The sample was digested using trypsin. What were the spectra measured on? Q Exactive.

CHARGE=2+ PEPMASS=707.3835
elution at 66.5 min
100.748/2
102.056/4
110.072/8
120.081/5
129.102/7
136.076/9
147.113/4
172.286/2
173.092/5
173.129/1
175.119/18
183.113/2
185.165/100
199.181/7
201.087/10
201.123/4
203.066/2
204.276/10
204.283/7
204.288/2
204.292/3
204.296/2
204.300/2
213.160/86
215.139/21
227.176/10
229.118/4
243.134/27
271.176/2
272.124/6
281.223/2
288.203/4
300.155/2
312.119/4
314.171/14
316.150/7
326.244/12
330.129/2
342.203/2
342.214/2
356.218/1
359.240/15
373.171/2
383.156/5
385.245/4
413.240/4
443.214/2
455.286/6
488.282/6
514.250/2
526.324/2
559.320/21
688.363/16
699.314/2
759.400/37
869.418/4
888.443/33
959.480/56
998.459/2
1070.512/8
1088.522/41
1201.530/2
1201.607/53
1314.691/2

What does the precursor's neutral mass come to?
Computed: 1412.752 Da. Method: (m/z − 1.00728) × 2.

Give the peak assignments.
102.056: imm(E)
173.092: int. EA-28
175.119: y1
185.165: a2
199.181: int. IL-28
201.087: int. EA
213.160: b2
215.139: int. LE-28
227.176: int. IL
243.134: int. LE
271.176: y2-17
272.124: int. AEA
288.203: y2
312.119: int. EAE-18
314.171: int. LEA
326.244: b3
330.129: int. EAE
342.214: y3-17
356.218: int. ILE
359.240: y3
443.214: int. LEAE
455.286: b4
488.282: y4
526.324: b5
559.320: y5
688.363: y6
759.400: y7
888.443: y8
959.480: y9
1070.512: y10-18
1088.522: y10
1201.607: y11
1314.691: y12

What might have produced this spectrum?
  VILEAEAEAEAIR (prob. 0.99)

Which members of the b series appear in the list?
b2, b3, b4 and b5.

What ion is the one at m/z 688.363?
The ion at m/z 688.363 is y6, corresponding to the last 6 residues (EAEAIR), charge 1+.